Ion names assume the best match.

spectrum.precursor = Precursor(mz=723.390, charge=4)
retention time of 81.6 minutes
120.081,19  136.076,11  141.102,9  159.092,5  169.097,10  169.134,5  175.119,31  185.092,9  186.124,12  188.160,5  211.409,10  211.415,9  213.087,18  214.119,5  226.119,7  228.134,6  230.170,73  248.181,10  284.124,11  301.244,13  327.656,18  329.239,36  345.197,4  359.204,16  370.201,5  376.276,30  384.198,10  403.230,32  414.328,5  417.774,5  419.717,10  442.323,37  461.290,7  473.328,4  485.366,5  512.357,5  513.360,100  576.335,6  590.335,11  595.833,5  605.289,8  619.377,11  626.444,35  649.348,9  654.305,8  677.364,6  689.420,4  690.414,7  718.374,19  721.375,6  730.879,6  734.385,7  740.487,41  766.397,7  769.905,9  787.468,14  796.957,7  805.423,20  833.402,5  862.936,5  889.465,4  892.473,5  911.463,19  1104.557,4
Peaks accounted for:
| m/z | ion |
|---|---|
| 136.076 | Y immonium |
| 175.119 | y1 |
| 185.092 | int(DP-CO) |
| 186.124 | int(NV-CO) |
| 213.087 | int(DP) |
| 214.119 | int(NV) |
| 228.134 | int(IN) |
| 230.170 | tag ion |
| 284.124 | int(PDA) |
| 301.244 | a1 |
| 329.239 | b1 |
| 403.230 | y3 |
| 414.328 | a2 |
| 442.323 | b2 |
| 485.366 | a3 |
| 513.360 | b3 |
| 595.833 | y8++ |
| 605.289 | y5 |
| 626.444 | b4 |
| 677.364 | y9++ |
| 718.374 | y6 |
| 734.385 | y10++ |
| 740.487 | b5 |
| 769.905 | y11++ |
| 805.423 | y12++ |
| 833.402 | y7 |
| 862.936 | y13++ |
| 911.463 | y14++ |
First choice: (tmt)-VIAINVNDPDAANYK(tmt)DISDVER via the M+1 peak, 0.60; (tmt)-VIAINVDDPDAANYK(tmt)DISDVER, 0.30
The evidence is split between these peptides.
Precursor neutral mass: 2889.531 Da (M+1 peak)

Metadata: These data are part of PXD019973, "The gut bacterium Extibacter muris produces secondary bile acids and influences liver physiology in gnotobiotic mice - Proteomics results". The sample analysed here came from Mus musculus. Experimental condition: material: liver. The digesting enzyme was trypsin. Data were collected on Q Exactive HF.